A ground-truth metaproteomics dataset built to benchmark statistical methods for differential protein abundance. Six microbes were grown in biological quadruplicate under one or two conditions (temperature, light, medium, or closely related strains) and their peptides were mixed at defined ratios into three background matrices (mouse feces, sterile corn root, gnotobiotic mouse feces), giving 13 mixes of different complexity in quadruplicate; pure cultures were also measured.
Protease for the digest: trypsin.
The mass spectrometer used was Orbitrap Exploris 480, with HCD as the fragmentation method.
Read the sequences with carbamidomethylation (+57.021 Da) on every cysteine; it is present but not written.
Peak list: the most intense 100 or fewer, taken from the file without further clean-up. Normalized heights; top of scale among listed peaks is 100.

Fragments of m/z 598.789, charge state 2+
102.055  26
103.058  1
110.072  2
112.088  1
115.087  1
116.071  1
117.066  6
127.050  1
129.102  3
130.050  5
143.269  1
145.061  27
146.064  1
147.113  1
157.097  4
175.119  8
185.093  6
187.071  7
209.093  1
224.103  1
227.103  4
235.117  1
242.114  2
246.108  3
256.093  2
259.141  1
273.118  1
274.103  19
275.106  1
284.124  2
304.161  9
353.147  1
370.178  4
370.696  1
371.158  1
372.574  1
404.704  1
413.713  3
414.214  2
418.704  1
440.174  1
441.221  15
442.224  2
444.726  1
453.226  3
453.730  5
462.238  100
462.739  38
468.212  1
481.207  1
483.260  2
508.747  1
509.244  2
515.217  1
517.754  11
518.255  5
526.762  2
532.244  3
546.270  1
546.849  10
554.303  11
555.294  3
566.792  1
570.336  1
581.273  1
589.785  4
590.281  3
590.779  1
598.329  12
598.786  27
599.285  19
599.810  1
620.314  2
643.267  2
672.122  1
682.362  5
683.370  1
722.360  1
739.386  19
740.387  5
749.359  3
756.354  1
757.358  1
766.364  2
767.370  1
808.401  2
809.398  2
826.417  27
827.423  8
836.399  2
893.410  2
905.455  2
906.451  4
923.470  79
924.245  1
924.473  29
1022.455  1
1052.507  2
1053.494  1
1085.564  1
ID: SGEPSGQLHER (confidence 99%)
PTMs: none
Calculated monoisotopic mass: 1195.5582 Da
Explained intensity: 89%
Bonds covered: 9 of 10
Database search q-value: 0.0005
Cleavage: one end was not made by the enzyme
Stretches of unproven order: S1-G2
Matched peaks: y8 2+ = 462.238; y8 = 923.470; y8 2+ 13C = 462.739; y8 13C = 924.473; p 2+ = 598.786; y7 = 826.417; b2 = 145.061; E immonium = 102.055; p 2+ 13C = 599.285; y6 = 739.386; b3 = 274.103; y3 = 441.221; y9-H2O 2+ = 517.754; y4 = 554.303; y2 = 304.161; y7 13C = 827.423; y1 = 175.119; internal GE = 187.071; internal PS = 185.093; a2 = 117.066; y5 = 682.362; y9-H2O 2+ 13C = 518.255; y8-NH3 2+ = 453.730; y6 13C = 740.387; p-H2O 2+ = 589.785; y8-NH3 = 906.451; internal EP = 227.103; internal PS-CO = 157.097; a3 = 246.108; p-H2O 2+ 13C = 590.281; y7 2+ = 413.713; y8-H2O = 905.455; y3 13C = 442.224; b3-H2O = 256.093; H immonium = 110.072; y7-H2O = 808.401; y7-H2O 13C = 809.398; b9 = 893.410; b7 = 643.267; internal PSG = 242.114; y7 2+ 13C = 414.214; internal PSGQLH = 620.314; internal PSGQL = 483.260; internal GEP = 284.124; y9 2+ = 526.762; y9 = 1052.507; b8 = 756.354; b4 = 371.158; y5 13C = 683.370; y10-H2O 2+ = 546.270; internal EP-H2O = 209.093; b3 13C = 275.106; p-H2O 2+ 13C2 = 590.779; b10 = 1022.455; R-NH3 immonium = 112.088; b2-H2O = 127.050; E immonium 13C = 103.058; b5-H2O = 440.174; y6-NH3 = 722.360; b8 13C = 757.358; y7-H2O 2+ = 404.704; internal PSG-H2O = 224.103; b4-H2O = 353.147; b2 13C = 146.064; internal SGQ = 273.118